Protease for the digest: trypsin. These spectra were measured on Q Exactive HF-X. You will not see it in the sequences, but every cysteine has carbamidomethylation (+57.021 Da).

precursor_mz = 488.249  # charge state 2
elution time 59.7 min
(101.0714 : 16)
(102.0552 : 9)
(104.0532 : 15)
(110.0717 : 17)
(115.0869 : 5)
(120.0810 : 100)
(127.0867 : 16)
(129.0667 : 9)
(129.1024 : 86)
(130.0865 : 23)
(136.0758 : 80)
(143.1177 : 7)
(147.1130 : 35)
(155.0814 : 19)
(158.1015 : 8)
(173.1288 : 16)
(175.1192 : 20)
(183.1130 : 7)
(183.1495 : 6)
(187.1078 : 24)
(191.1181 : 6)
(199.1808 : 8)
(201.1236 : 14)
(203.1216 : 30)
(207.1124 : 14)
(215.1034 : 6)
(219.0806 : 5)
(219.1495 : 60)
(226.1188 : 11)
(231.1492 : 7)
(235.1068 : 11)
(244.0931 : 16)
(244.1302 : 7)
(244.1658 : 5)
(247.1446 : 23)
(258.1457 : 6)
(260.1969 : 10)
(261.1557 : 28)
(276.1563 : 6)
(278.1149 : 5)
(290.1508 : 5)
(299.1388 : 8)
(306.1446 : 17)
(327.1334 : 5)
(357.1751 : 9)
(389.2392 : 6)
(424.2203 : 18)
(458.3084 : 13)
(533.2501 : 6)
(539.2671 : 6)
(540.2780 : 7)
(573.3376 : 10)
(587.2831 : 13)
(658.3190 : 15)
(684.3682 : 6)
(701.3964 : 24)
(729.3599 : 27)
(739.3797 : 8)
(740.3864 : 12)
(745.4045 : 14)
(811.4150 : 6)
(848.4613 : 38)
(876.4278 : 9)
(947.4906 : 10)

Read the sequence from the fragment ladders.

The uncharged mass of the precursor at m/z 488.249 (2+) is 974.483 Da.

y series from the C-terminal end, starting value H2O + H+ (19.018):
y1 147.1130: +128.0952 = K
y2 261.1557: +114.0427 = N
y3 424.2203: +163.0646 = Y
y4 587.2831: +163.0628 = Y
y5 658.3190: +71.0359 = A
y6 729.3599: +71.0409 = A
y7 876.4278: +147.0679 = F
MH+ - last y ion: 99.06 = V

The peptide VFAAYYNK is the match, with a theoretical mass of 974.486 Da.

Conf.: 99%
Peak identities:
120.0810  imm(F)
129.1024  y1-H2O
130.0865  y1-NH3
136.0758  imm(Y)
147.1130  y1
207.1124  AY-CO internal
219.1495  a2
235.1068  AY internal
244.1302  y2-NH3
247.1446  b2
261.1557  y2
278.1149  YN internal
290.1508  FAA internal
299.1388  YY-CO internal
306.1446  AAY internal
327.1334  YY internal
424.2203  y3
587.2831  y4
658.3190  y5
729.3599  y6
876.4278  y7